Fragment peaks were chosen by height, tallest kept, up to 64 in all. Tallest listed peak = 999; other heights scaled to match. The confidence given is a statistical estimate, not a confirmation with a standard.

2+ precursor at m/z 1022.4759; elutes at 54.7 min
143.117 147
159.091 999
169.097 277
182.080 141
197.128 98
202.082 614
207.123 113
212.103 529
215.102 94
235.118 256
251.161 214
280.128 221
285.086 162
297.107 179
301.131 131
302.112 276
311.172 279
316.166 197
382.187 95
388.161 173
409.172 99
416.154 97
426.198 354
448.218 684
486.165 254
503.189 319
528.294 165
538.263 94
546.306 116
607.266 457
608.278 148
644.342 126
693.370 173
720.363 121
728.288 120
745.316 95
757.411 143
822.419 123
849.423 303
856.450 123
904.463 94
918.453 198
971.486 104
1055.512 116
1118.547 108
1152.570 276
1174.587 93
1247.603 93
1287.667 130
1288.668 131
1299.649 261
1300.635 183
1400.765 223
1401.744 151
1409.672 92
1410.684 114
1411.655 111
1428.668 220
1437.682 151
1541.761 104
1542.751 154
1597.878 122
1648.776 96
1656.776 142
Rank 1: SNWDLEFPHPTLPNVDY
Estimated probability: 0.99
Close rivals: nothing close
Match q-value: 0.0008
Neutral mass: 2042.937 Da
Peptide ends: one end was not made by the enzyme
Fragment annotation:
159.09 Imm-W
182.08 y1
202.08 b2
207.12 PH-CO internal
212.10 PN internal
215.10 VD internal
235.12 PH internal
297.11 y2
301.13 NW internal
302.11 WD internal
311.17 PNV internal
382.19 FPH internal
388.16 b3
416.15 NWD internal
426.20 PNVD internal
486.17 b4-NH3
503.19 b4
546.31 PHPTL internal
607.27 y5
720.36 y6
728.29 b6-NH3
745.32 b6
918.45 y8
1055.51 y9
1152.57 y10
1299.65 y11
1410.68 y12-H2O
1411.66 y12-NH3
1428.67 y12
1437.68 b12
1541.76 y13
1648.78 b14
1656.78 y14

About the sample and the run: Sample details: material: liver. The protease used was trypsin. The method of fragmentation was HCD.